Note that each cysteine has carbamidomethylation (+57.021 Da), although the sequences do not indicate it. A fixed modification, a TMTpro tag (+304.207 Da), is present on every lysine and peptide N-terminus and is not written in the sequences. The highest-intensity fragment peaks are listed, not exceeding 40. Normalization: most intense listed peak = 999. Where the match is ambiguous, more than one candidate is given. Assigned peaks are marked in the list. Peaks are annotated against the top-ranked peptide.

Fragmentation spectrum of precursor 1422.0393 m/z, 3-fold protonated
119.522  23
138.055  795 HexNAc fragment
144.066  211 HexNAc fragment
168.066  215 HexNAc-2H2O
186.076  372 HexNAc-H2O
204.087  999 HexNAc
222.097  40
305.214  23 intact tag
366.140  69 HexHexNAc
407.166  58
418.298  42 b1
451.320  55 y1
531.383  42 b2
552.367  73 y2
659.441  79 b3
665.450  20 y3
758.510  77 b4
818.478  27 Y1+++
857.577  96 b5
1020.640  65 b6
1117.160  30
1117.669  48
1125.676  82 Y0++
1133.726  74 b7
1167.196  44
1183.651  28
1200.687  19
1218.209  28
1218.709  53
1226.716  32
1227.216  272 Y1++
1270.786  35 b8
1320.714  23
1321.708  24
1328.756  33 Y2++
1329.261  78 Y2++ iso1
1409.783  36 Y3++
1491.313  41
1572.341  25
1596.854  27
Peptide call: LLQVVYLHSNNITK plus an N-glycan near 2013 Da; its composition is open, taking the precursor as the M+1 isotope peak, 90%
Measured neutral mass: 4263.096 Da

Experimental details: The sample is from Homo sapiens. Guanidine HCl extracts of valve leaflets; reduction, alkylation, trypsin/LysC digestion, C18 cleanup, TMTpro 16plex labelling, HILIC-Z glycopeptide enrichment into 16 fractions; nanoLC C18 on Orbitrap Ascend with HCD-alt-EThcD. Experimental condition: material: aortic valve leaflet; extract: guanidine HCl extract, glycopeptide enriched (HILIC-Z); multiplexed groups: control valve, noncalcified and calcified regions of diseased valve, pooled reference. Proteolysis was carried out with trypsin. MS2 spectra: HCD, acquired on Orbitrap Ascend.